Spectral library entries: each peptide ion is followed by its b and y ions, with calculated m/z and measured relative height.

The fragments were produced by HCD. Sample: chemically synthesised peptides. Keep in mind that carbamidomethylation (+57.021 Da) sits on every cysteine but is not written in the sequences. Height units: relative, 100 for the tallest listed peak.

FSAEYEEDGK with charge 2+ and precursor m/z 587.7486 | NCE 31
147.1128   8 y1
204.1343   19 y2
235.1077   44 b2
306.1448   5 b3
319.1612   19 y3
370.6585   3 y6(2+)
435.1874   8 b4
448.2038   21 y4
470.6984   2 y8(2+)
514.2144   2 y9(2+)
577.2464   28 y5
598.2507   2 b5
740.3098   70 y6
869.3523   46 y7
940.3894   100 y8
1027.4215   63 y9

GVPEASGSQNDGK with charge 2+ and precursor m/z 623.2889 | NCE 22
454.2296   1 b5
545.2440   100 y11(2+)
705.3162   1 y7
792.3483   2 y8
863.3854   2 y9
1089.4807   2 y11

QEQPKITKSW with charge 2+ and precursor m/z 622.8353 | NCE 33
205.0972   58 y1
258.1085   50 b2
292.1292   91 y2
386.1670   36 b3
420.2242   23 y3
430.2554   20 y7(2+)
477.2744   6 b8(2+)
520.7904   18 b9(2+)
521.2719   33 y4
634.3559   16 y5
724.3988   12 b6
762.4509   11 y6
825.4465   15 b7
859.5036   100 y7
953.5414   13 b8
987.5622   13 y8
1040.5735   8 b9

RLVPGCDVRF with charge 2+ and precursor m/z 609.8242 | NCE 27
166.0863   5 y1
270.1924   1 b2
369.2609   7 b3
421.2558   90 y3
527.2847   11 b9(2+)
536.2827   45 y4
798.3927   100 b7
850.3876   7 y7
897.4611   2 b8
949.4560   2 y8
1062.5400   3 y9

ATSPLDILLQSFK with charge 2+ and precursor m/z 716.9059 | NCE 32
147.1128   9 y1
173.0921   9 b2
294.1812   10 y2
357.1768   3 b4
381.2133   29 y3
470.2609   1 b5
509.2718   25 y4
585.2878   2 b6
587.3475   69 y10(2+)
622.3559   54 y5
630.8635   15 y11(2+)
698.3719   2 b7
735.4399   58 y6
848.5240   36 y7
963.5510   100 y8
1076.6350   40 y9
1173.6877   47 y10
1260.7198   18 y11

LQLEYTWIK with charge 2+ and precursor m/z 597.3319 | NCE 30
147.1128   34 y1
242.1499   92 b2
260.1969   13 y2
355.2340   9 b3
446.2762   10 y3
547.3239   15 y4
710.3872   26 y5
839.4298   29 y6
952.5139   100 y7
1080.5724   7 y8

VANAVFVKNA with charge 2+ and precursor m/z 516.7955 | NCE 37
171.1128   71 b2
204.0979   14 y2
285.1557   100 b3
332.1928   91 y3
339.2027   7 y6(2+)
356.1928   47 b4
431.2613   26 y4
455.2613   7 b5
578.3297   57 y5
602.3297   8 b6
677.3981   27 y6
748.4352   10 y7
862.4781   16 y8
933.5153   14 y9

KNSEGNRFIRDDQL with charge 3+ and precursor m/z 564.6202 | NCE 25
260.1605   4 y2
617.3204   4 y10(2+)
659.3365   9 b11(2+)
716.8500   22 b12(2+)
725.3577   30 y12(2+)
782.3792   100 y13(2+)

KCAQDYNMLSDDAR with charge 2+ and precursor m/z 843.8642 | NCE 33
175.1190   16 y1
246.1561   100 y2
289.1329   23 b2
360.1700   6 b3
361.1830   30 y3
476.2100   5 y4
488.2286   2 b4
563.2420   30 y5
603.2555   15 b5
676.3260   23 y6
766.3188   5 b6
779.8167   5 y13(2+)
807.3665   20 y7
880.3618   3 b7
921.4095   27 y8
1011.4023   5 b8
1084.4728   47 y9
1124.4863   6 b9
1199.4998   34 y10
1326.5453   3 b11
1327.5583   20 y11
1398.5955   35 y12
1441.5723   3 b12
1558.6261   16 y13

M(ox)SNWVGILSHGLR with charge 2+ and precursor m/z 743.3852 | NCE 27
175.1190   6 y1
235.0747   20 b2
288.2030   2 y2
345.2245   10 y3
349.1176   16 b3
482.2834   8 y4
535.1970   30 b4
569.3154   24 y5
626.3515   9 y11(2+)
634.2654   11 b5
669.8675   2 y12(2+)
682.3995   32 y6
795.4835   11 y7
804.3709   3 b7
852.5050   100 y8
917.4550   3 b8
951.5734   40 y9
1137.6527   17 y10
1251.6957   8 y11
1338.7277   3 y12

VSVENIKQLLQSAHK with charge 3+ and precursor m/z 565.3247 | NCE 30
147.1128   7 y1
187.1077   21 b2
284.1717   7 y2
355.2088   2 y3
442.2408   9 y4
449.7533   2 b8(2+)
526.8142   6 y9(2+)
570.2994   14 y5
583.3562   4 y10(2+)
640.3777   16 y11(2+)
642.3457   2 b6
683.3835   13 y6
704.8990   36 y12(2+)
705.9012   2 b13(2+)
754.4332   54 y13(2+)
796.4676   8 y7
797.9492   100 y14(2+)
898.4993   4 b8
924.5261   9 y8
1011.5833   2 b9
1052.6211   8 y9

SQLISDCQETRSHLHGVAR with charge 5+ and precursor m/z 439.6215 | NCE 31
175.1190   15 y1
216.0979   100 b2
246.1561   5 y2
270.1561   58 y5(2+)
326.6981   10 y6(2+)
329.1819   64 b3
345.2245   5 y3
378.5477   16 y10(3+)
395.2275   3 y7(2+)
402.2459   71 y4
421.5619   14 y11(3+)
438.7436   3 y8(2+)
442.2660   11 b4
464.2481   15 y12(3+)
516.7941   4 y9(2+)
517.5917   37 y13(3+)
529.2980   1 b5
539.3049   56 y5
555.9340   19 y14(3+)
567.3180   23 y10(2+)
584.9446   25 y15(3+)
622.6393   1 y16(3+)
631.8392   23 y11(2+)
652.3889   14 y6
695.8685   18 y12(2+)
775.8839   6 y13(2+)
789.4478   1 y7
833.3973   3 y14(2+)
876.4799   1 y8
876.9133   3 y15(2+)

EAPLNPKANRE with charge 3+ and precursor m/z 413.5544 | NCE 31
201.0870   6 b2
309.1719   9 y5(2+)
357.6983   72 y6(2+)
414.7198   58 y7(2+)
418.2045   9 y3
471.2618   52 y8(2+)
489.2416   48 y4
519.7881   100 y9(2+)
555.3067   3 y10(2+)
617.3365   9 y5
714.3893   58 y6
828.4323   18 y7
941.5163   3 y8

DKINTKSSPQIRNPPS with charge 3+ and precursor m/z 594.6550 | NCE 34
106.0499   3 y1
203.1026   57 y2
244.1292   59 b2
300.1554   100 y3
342.1954   1 y6(2+)
357.2133   35 b3
394.2191   2 b7(2+)
406.2247   2 y7(2+)
414.1983   7 y4
437.7351   5 b8(2+)
454.7511   37 y8(2+)
471.2562   5 b4
486.2614   2 b9(2+)
498.2671   3 y9(2+)
541.7831   4 y10(2+)
550.2908   6 b10(2+)
570.2994   31 y5
572.3038   8 b5
605.8306   14 y11(2+)
606.8328   4 b11(2+)
656.3544   13 y12(2+)
683.3835   35 y6
684.8834   18 b12(2+)
700.3988   7 b6
713.3759   33 y13(2+)
741.9048   84 b13(2+)
769.9179   36 y14(2+)
787.4308   3 b7
790.4312   6 b14(2+)
811.4421   16 y7
874.4629   8 b8
908.4948   41 y8
995.5269   17 y9
1082.5588   28 y10
1210.6538   3 y11
1212.6583   1 b11